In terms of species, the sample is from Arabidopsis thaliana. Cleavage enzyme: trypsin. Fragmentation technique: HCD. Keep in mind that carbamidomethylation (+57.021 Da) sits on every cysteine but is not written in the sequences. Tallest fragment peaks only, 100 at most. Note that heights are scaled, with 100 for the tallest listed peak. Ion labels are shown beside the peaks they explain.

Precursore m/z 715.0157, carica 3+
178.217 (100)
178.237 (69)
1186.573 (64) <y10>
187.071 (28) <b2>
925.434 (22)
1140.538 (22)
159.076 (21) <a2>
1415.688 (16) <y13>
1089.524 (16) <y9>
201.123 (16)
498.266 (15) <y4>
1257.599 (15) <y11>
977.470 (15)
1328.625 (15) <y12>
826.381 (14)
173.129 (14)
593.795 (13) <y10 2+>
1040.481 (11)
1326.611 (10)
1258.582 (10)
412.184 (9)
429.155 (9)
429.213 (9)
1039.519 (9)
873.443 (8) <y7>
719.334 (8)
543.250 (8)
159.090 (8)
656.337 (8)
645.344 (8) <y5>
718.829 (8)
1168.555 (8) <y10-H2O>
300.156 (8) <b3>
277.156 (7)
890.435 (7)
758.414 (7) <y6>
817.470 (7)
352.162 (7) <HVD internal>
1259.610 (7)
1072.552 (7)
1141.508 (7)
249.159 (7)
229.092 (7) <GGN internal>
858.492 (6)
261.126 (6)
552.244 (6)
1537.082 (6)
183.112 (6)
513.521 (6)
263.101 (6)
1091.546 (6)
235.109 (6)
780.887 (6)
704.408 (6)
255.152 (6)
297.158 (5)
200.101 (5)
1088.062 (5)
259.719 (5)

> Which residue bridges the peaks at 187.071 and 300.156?
Observed 113.085, residue mass 113.084, matched to leucine or isoleucine (L/I).

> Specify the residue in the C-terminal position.
The residue is lysine (K).

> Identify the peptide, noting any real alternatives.
DALSGGNLSAAPSEDLFHVDK (0.99)